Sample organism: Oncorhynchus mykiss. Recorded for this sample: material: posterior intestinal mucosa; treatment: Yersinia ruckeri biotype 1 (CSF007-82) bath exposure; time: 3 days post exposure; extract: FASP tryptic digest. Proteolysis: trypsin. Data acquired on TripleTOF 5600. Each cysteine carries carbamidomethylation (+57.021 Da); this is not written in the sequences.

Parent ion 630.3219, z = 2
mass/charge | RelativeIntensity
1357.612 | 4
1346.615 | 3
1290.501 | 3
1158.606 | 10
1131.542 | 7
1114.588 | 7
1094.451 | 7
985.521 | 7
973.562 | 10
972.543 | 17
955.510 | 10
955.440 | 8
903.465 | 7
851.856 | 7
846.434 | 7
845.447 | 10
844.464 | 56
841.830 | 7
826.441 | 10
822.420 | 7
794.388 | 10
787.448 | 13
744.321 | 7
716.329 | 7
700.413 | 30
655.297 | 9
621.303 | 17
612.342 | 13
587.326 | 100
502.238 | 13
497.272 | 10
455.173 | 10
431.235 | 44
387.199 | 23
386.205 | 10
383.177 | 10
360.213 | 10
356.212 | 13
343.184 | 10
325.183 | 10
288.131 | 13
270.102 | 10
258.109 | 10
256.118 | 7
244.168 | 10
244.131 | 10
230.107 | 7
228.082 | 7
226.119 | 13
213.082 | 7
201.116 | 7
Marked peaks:
258.109 int(EQ)
386.205 int(QGSL)
431.235 y(4)
587.326 y(6)
621.303 prec-H2O++
655.297 b(7)-H2O
700.413 y(7)
787.448 y(8)
826.441 y(9)-H2O
844.464 y(9)
955.510 y(10)-NH3
1158.606 y(12)
Top hit: TGEQGSLGVAGQR
Match probability: 99%
Other possibilities: none
Mods: none
Calculated monoisotopic mass: 1258.6266 Da
Mass error: +2.1 ppm
Matched intensity: 48%